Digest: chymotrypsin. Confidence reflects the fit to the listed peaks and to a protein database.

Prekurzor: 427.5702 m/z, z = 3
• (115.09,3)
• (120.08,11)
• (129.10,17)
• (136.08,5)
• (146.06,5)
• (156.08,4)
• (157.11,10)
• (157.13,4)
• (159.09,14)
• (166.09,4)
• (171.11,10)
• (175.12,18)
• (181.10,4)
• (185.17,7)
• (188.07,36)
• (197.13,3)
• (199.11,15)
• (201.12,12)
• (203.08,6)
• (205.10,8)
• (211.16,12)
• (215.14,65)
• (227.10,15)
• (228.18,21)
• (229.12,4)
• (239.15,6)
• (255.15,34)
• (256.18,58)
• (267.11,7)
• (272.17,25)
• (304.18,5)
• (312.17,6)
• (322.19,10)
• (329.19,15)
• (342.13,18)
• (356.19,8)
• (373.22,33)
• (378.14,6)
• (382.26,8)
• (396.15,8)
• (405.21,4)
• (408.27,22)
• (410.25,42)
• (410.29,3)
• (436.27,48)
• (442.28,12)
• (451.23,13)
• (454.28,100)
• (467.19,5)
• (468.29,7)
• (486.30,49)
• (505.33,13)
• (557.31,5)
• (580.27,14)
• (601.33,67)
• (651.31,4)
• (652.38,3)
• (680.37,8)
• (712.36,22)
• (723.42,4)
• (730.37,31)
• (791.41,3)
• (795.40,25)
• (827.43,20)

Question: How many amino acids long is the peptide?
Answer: 11 residues long.

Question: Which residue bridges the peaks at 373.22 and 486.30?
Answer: Observed difference: 113.08. Matching residue: leucine or isoleucine (L/I). Residue mass: 113.08.

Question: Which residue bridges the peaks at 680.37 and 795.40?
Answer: The observed gap, 115.03, agrees with the residue mass of aspartate (D), 115.03.

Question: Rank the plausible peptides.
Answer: RVPTPEDITPR (prob. 99%)

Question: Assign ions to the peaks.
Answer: y1+ at 175.12, y2+ at 272.17, y3+ at 373.22, y4+ at 486.30, y5+ at 601.33, y6+ at 730.37, y7+ at 827.43, b2+ at 256.18, b4+ at 454.28, b6+ at 680.37, b7+ at 795.40, y1-H2O+ at 157.11, y2-NH3+ at 255.15, y3-NH3+ at 356.19, y4-H2O+ at 468.29, y6-H2O+ at 712.36, y7-H2O++ at 405.21, b2-NH3+ at 239.15, b2-NH3++ at 120.08, b4-H2O+ at 436.27, a2+ at 228.18, a6+ at 652.38, int. PT-CO at 171.11, int. PT-H2O at 181.10, int. VP at 197.13, int. PT at 199.11, int. DI-CO at 201.12, int. IT at 215.14, int. PE at 227.10, int. DI at 229.12, int. PED at 342.13

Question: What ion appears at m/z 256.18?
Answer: m/z 256.18 = b2+; the first 2 residues (RV), charge 1+.

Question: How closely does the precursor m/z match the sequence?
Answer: Calculation gives m/z 427.5701, hence an error of +0.3 ppm.

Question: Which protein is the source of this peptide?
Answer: NADH dehydrogenase [ubiquinone] 1 alpha subcomplex assembly factor 3 (nuaf-3, Q93931), residues 103 to 113.

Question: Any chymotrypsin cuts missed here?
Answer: No site was missed.